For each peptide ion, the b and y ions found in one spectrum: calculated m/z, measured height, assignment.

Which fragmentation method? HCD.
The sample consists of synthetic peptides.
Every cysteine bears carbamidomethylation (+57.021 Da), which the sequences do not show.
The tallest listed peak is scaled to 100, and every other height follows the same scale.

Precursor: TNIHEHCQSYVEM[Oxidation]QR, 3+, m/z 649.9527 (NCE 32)
175.12 | 10 (y1+)
216.10 | 100 (b2+)
303.18 | 11 (y2+)
329.18 | 7 (b3+)
339.67 | 8 (y5++)
366.67 | 7 (b6++)
446.69 | 28 (b7++)
450.21 | 21 (y3+)
466.24 | 15 (b4+)
510.72 | 45 (b8++)
554.24 | 48 (b9++)
579.26 | 78 (y4+)
595.28 | 27 (b5+)
608.76 | 3 (y9++)
635.77 | 17 (b10++)
677.29 | 31 (y10++)
678.32 | 81 (y5+)
685.30 | 9 (b11++)
732.34 | 35 (b6+)
741.81 | 20 (y11++)
810.34 | 64 (y12++)
841.39 | 50 (y6+)
866.88 | 44 (y13++)
892.37 | 25 (b7+)
923.90 | 7 (y14++)
928.42 | 63 (y7+)
1020.43 | 3 (b8+)
1056.48 | 20 (y8+)
1107.46 | 4 (b9+)
1216.51 | 19 (y9+)
1353.57 | 9 (y10+)
1369.60 | 2 (b11+)
1482.61 | 3 (y11+)

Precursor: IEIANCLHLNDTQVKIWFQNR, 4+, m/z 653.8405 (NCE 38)
175.12 | 17 (y1+)
243.13 | 76 (b2+)
289.16 | 7 (y2+)
356.22 | 4 (b3+)
417.22 | 13 (y3+)
496.28 | 8 (y7++)
545.81 | 1 (y8++)
564.29 | 35 (y4+)
600.32 | 3 (y14+++)
660.36 | 5 (y10++)
701.33 | 2 (b6+)
729.37 | 2 (y17+++)
750.37 | 100 (y5+)
753.05 | 1 (y18+++)
774.90 | 4 (y12++)
775.40 | 6 (b19+++)
811.40 | 1 (b14++)
831.44 | 8 (y13++)
863.45 | 81 (y6+)
899.97 | 15 (y14++)
951.47 | 2 (b8+)
956.51 | 3 (y15++)
991.55 | 45 (y7+)
1036.53 | 3 (y16++)
1090.62 | 17 (y8+)
1093.55 | 2 (y17++)
1218.67 | 6 (y9+)
1319.72 | 7 (y10+)
1434.75 | 3 (y11+)
1548.79 | 9 (y12+)
1661.88 | 3 (y13+)

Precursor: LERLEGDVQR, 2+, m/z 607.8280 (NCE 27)
175.12 | 30 (y1+)
243.13 | 7 (b2+)
303.18 | 2 (y2+)
399.24 | 10 (b3+)
402.25 | 98 (y3+)
486.76 | 48 (y8++)
512.32 | 1 (b4+)
520.77 | 2 (b9++)
551.29 | 2 (y9++)
574.29 | 26 (y5+)
641.36 | 19 (b5+)
703.34 | 9 (y6+)
813.41 | 100 (b7+)
816.42 | 18 (y7+)
912.48 | 14 (b8+)
1040.54 | 24 (b9+)

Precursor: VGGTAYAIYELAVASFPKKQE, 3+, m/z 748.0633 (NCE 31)
148.06 | 2 (y1+)
157.10 | 33 (b2+)
214.12 | 24 (b3+)
276.12 | 17 (y2+)
315.17 | 20 (b4+)
386.20 | 20 (b5+)
388.72 | 2 (y6++)
404.21 | 31 (y3+)
467.75 | 7 (y8++)
517.29 | 7 (y9++)
549.27 | 7 (b6+)
552.81 | 5 (y10++)
609.35 | 10 (y11++)
620.30 | 7 (b7+)
629.36 | 100 (y5+)
673.87 | 12 (y12++)
733.39 | 5 (b8+)
755.40 | 51 (y13++)
776.43 | 26 (y6+)
811.94 | 41 (y14++)
847.46 | 62 (y15++)
863.46 | 43 (y7+)
896.45 | 4 (b9+)
919.99 | 2 (b18++)
928.99 | 55 (y16++)
934.50 | 64 (y8+)
964.51 | 23 (y17++)
1015.04 | 4 (y18++)
1025.49 | 5 (b10+)
1033.57 | 35 (y9+)
1043.55 | 8 (y19++)
1072.06 | 23 (y20++)
1104.60 | 35 (y10+)
1138.58 | 2 (b11+)
1209.61 | 2 (b12+)
1217.69 | 17 (y11+)
1346.73 | 14 (y12+)
1509.79 | 20 (y13+)
1622.88 | 5 (y14+)
1693.92 | 1 (y15+)

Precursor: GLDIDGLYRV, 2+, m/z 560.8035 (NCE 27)
171.11 | 25 (b2+)
274.19 | 6 (y2+)
286.14 | 59 (b3+)
399.22 | 7 (b4+)
418.24 | 2 (y7++)
437.25 | 16 (y3+)
502.26 | 2 (b9++)
514.25 | 6 (b5+)
532.29 | 2 (y9++)
550.33 | 5 (y4+)
571.27 | 2 (b6+)
607.36 | 46 (y5+)
684.36 | 2 (b7+)
722.38 | 100 (y6+)
835.47 | 29 (y7+)
950.49 | 56 (y8+)
1003.52 | 1 (b9+)

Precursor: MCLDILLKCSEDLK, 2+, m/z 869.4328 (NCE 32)
147.11 | 31 (y1+)
260.20 | 58 (y2+)
292.08 | 100 (b2+)
375.22 | 13 (y3+)
405.16 | 25 (b3+)
504.27 | 5 (y4+)
520.19 | 77 (b4+)
591.30 | 17 (y5+)
609.84 | 9 (y10++)
633.27 | 33 (b5+)
667.36 | 5 (y11++)
723.90 | 11 (y12++)
739.84 | 2 (b12++)
746.36 | 27 (b6+)
751.33 | 52 (y6+)
803.91 | 27 (y13++)
859.44 | 8 (b7+)
879.42 | 67 (y7+)
987.54 | 2 (b8+)
992.51 | 76 (y8+)
1105.59 | 77 (y9+)
1147.57 | 3 (b9+)
1218.68 | 27 (y10+)
1333.70 | 32 (y11+)
1446.79 | 25 (y12+)
1478.67 | 17 (b12+)

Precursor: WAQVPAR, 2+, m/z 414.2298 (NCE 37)
175.12 | 51 (y1+)
246.16 | 6 (y2+)
258.12 | 13 (b2+)
343.21 | 72 (y3+)
386.18 | 6 (b3+)
442.28 | 39 (y4+)
570.34 | 57 (y5+)
641.37 | 100 (y6+)

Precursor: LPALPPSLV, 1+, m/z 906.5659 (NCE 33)
211.14 | 5 (b2+)
231.17 | 1 (y2+)
282.18 | 18 (b3+)
415.26 | 11 (y4+)
492.32 | 2 (b5+)
512.31 | 100 (y5+)
625.39 | 2 (y6+)
676.40 | 1 (b7+)

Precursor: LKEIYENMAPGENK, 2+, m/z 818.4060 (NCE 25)
147.11 | 3 (y1+)
242.19 | 28 (b2+)
261.16 | 17 (y2+)
371.23 | 23 (b3+)
447.22 | 5 (y4+)
484.31 | 16 (b4+)
544.27 | 100 (y5+)
615.31 | 29 (y6+)
647.38 | 6 (b5+)
746.35 | 4 (y7+)
761.86 | 21 (y13++)
776.42 | 10 (b6+)
860.39 | 17 (y8+)
989.44 | 19 (y9+)
1021.50 | 15 (b8+)
1092.54 | 53 (b9+)
1152.50 | 40 (y10+)
1265.58 | 18 (y11+)
1375.66 | 13 (b12+)
1394.63 | 30 (y12+)

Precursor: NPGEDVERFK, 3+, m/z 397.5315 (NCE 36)
147.11 | 24 (y1+)
212.10 | 3 (b2+)
225.64 | 5 (y3++)
269.12 | 14 (b3+)
290.17 | 7 (y4++)
294.18 | 15 (y2+)
339.70 | 41 (y5++)
397.21 | 19 (y6++)
450.28 | 41 (y3+)
461.74 | 2 (y7++)
490.25 | 7 (y8++)
538.77 | 2 (y9++)
579.32 | 100 (y4+)
678.39 | 42 (y5+)
793.42 | 56 (y6+)
922.46 | 5 (y7+)
979.48 | 24 (y8+)